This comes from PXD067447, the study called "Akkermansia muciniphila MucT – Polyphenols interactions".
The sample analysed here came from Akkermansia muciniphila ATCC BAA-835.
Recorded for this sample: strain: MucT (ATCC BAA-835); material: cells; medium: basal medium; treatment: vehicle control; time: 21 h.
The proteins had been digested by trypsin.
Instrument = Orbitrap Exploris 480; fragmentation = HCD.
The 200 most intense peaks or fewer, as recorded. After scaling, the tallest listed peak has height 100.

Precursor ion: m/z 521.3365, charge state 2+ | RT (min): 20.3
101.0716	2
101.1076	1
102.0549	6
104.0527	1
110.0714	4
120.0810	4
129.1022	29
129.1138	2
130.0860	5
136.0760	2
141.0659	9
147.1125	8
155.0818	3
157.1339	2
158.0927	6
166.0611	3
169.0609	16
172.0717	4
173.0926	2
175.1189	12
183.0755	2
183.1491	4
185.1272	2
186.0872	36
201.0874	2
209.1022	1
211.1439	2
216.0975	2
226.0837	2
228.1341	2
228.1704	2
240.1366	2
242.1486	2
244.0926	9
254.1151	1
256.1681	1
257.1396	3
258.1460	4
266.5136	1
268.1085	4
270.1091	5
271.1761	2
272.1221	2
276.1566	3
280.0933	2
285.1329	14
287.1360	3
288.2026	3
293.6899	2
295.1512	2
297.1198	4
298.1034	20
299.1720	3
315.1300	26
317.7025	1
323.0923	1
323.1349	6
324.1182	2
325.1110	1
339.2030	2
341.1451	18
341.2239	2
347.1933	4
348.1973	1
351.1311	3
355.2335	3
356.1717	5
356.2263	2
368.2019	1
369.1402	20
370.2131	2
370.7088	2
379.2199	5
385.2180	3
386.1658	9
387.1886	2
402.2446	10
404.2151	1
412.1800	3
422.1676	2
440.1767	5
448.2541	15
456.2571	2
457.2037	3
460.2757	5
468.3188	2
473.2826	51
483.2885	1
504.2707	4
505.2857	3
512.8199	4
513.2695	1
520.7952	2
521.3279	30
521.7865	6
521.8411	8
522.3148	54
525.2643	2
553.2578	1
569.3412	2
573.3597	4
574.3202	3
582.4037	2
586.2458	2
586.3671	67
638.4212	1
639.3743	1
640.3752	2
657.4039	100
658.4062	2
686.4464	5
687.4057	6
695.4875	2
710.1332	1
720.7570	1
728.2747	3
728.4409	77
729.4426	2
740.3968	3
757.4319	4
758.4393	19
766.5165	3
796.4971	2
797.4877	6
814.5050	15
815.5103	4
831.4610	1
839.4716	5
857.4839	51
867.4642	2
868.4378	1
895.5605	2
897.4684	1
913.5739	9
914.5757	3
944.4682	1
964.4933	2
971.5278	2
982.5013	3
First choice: KVQLLLAEK
Confidence in the match: 90%
Alternatives: none
Mods: none | Calculated mass: 1040.6594 Da | Precursor mass error: -0.9 ppm | Bond coverage: 8 of 8 | Stretches of unproven order: none
Annotation: 129.1022 y1-H2O, 814.5050 y7, 913.5739 y8, 147.1125 y1, 797.4877 y7-NH3, 102.0549 imm E, 686.4464 y6, 130.0860 y1-NH3, 460.2757 y4, 512.8199 precursor-NH3(2+), 815.5103 y7 isotope, 258.1460 y2-H2O, 347.1933 y3, 573.3597 y5, 276.1566 y2, 766.5165 b7, 914.5757 y8 isotope, 339.2030 b3-NH3, 796.4971 y7-H2O, 695.4875 b6, 895.5605 b8, 211.1439 b2-NH3, 582.4037 b5, 356.2263 b3, 228.1704 b2, 101.0716 imm Q, 101.1076 a1, 348.1973 y3 isotope
Another precursor seems to contribute: ANEAALANLR (2+, m/z 521.79): 175.1189 y1, 186.0872 b2, 288.2026 y2, 315.1300 b3, 386.1658 b4, 402.2446 y3, 457.2037 b5, 473.2826 y4, 586.3671 y5, 657.4039 y6, 728.4409 y7, 857.4839 y8, 971.5278 y9